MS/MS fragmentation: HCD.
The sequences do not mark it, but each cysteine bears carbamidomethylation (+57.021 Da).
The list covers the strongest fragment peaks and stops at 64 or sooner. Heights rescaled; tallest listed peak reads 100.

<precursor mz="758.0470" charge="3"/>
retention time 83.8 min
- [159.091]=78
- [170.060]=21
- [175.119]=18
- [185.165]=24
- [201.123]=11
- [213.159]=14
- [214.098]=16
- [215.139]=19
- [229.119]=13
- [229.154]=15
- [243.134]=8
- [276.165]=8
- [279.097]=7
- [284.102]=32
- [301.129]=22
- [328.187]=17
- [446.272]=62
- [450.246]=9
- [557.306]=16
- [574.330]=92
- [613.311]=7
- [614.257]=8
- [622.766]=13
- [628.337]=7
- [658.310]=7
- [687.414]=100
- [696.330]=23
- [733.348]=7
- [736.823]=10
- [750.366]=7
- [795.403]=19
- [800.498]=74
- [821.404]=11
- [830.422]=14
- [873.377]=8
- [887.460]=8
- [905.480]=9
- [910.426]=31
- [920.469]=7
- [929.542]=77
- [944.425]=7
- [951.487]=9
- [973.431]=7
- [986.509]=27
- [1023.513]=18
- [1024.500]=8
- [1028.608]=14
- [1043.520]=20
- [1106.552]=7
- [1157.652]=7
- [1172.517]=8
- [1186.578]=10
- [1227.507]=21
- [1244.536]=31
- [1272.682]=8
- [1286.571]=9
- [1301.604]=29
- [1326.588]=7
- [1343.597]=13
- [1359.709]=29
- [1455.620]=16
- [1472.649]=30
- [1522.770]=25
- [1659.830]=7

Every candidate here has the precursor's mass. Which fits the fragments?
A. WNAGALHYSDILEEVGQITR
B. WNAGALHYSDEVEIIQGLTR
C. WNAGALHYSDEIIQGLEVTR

WNAGALHYSDEVEIIQGLTR (B).

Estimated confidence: firm, 99%
Peak identities: 687.414 y6; 574.330 y5; 159.091 imm(W); 929.542 y8; 800.498 y7; 446.272 y4; 284.102 b2-NH3; 1244.536 b11; 1472.649 b13; 1359.709 y12; 986.509 y18^2; 1522.770 y13; 301.129 b2; 1227.507 b11-NH3; 1043.520 y19^2; 215.139 internal-LT; 175.119 y1; 557.306 y5-NH3; 1455.620 b13-NH3; 1028.608 y9; 830.422 y14^2; 229.119 internal-EV; 622.766 b11^2; 1343.597 b12; 821.404 y14-H2O^2; 201.123 internal-EV-CO; 736.823 b13^2; 1272.682 y11; 276.165 y2; 614.257 b11-NH3^2; 243.134 internal-EI; 1157.652 y10; 1659.830 y14; 1326.588 b12-NH3; 628.337 y11-NH3^2; 733.348 b7-NH3; 613.311 b6; 750.366 b7